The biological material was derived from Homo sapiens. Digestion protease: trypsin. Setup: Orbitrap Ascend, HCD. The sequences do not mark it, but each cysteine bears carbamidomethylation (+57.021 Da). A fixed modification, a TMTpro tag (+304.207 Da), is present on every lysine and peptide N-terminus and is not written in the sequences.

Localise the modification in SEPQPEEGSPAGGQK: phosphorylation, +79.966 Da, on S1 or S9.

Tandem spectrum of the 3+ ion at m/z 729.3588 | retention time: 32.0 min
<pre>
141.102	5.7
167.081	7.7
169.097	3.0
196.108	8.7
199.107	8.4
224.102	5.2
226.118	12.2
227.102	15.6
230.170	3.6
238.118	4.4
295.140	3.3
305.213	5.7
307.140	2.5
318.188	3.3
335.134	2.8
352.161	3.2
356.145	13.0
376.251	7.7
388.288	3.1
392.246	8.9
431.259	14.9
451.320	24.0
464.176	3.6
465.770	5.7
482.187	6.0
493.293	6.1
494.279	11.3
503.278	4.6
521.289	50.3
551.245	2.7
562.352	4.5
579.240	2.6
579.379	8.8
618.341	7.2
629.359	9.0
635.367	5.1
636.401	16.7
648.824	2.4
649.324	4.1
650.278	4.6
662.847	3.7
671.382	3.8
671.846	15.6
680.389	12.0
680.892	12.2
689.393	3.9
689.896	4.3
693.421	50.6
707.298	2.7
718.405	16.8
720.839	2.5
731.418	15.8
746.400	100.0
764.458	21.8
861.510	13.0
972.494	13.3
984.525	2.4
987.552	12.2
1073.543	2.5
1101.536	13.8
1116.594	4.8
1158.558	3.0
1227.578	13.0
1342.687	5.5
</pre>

The site is S9, that is, SEPQPEEGS[Phospho]PAGGQK. Localization to S9 is in line with b2 at 521.289, b4 at 746.400 and b7 at 1101.536; localization to S1 is not.

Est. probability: 99%
Ion assignments: 141.102 (int. PA-CO) | 169.097 (int. PA) | 199.107 (int. EP-CO) | 226.118 (int. PQ) | 227.102 (int. EP) | 305.213 (cleaved tag) | 356.145 (int. PEE) | 392.246 (b1) | 431.259 (y6²⁺) | 451.320 (y1) | 465.770 (y7-H3PO4²⁺) | 493.293 (a2) | 494.279 (y8-H3PO4²⁺) | 503.278 (b2-H2O) | 521.289 (b2) | 562.352 (y2-NH3) | 579.379 (y2) | 618.341 (b3) | 636.401 (y3) | 671.846 (y11-H3PO4²⁺) | 693.421 (y4) | 718.405 (a4) | 720.839 (y11²⁺) | 746.400 (b4) | 764.458 (y5) | 861.510 (y6) | 972.494 (b6) | 987.552 (y8-H3PO4) | 1073.543 (a7) | 1101.536 (b7) | 1116.594 (y9-H3PO4) | 1158.558 (b8) | 1227.578 (b9-H3PO4) | 1342.687 (y11-H3PO4)